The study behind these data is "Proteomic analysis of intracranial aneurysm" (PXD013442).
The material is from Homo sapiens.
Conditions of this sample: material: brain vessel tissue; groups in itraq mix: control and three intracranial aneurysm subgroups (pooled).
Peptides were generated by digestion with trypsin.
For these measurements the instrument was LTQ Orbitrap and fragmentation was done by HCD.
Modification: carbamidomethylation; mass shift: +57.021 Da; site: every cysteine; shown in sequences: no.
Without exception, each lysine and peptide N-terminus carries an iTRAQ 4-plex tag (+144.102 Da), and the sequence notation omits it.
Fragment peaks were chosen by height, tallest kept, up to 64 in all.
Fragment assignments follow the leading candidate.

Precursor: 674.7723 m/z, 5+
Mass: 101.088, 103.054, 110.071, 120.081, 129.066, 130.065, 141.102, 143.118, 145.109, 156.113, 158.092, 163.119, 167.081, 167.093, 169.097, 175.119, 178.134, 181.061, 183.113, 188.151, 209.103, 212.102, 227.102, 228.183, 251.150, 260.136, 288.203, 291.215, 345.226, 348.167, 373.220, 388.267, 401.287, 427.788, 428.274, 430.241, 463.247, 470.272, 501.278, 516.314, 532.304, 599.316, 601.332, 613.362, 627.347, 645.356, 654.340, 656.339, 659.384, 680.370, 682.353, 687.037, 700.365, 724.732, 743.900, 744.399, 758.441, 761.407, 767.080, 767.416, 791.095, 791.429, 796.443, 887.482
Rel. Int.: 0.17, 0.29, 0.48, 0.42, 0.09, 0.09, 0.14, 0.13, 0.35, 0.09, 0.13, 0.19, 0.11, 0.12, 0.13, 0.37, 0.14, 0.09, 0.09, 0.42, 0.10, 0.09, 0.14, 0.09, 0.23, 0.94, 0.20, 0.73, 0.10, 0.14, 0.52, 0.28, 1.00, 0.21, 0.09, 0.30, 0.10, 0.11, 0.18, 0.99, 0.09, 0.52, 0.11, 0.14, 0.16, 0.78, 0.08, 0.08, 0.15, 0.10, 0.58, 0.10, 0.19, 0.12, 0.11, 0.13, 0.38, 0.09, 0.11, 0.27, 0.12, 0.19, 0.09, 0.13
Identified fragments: 110.07 (H immonium), 145.11 (intact tag), 158.09 (y1-NH3), 175.12 (y1), 227.10 (internal PE), 251.15 (internal LH), 260.14 (b1), 288.20 (y2), 345.23 (a2), 373.22 (b2), 401.29 (y3), 470.27 (b3), 516.31 (y4), 599.32 (b4), 627.35 (y5-H2O), 645.36 (y5), 682.35 (b5-H2O), 700.37 (b5), 758.44 (y6), 767.08 (b17^3), 767.42 (b17^3 isotope), 887.48 (y7)
First choice: DLPETLNELHLDHNKIQAIELEDLLR (prob. 0.99)
PTMs: only the fixed ones
Calculated mass: 3368.8184 Da
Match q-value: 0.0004
Protein's organism: Homo sapiens
Precursor neutral mass: 3368.825 Da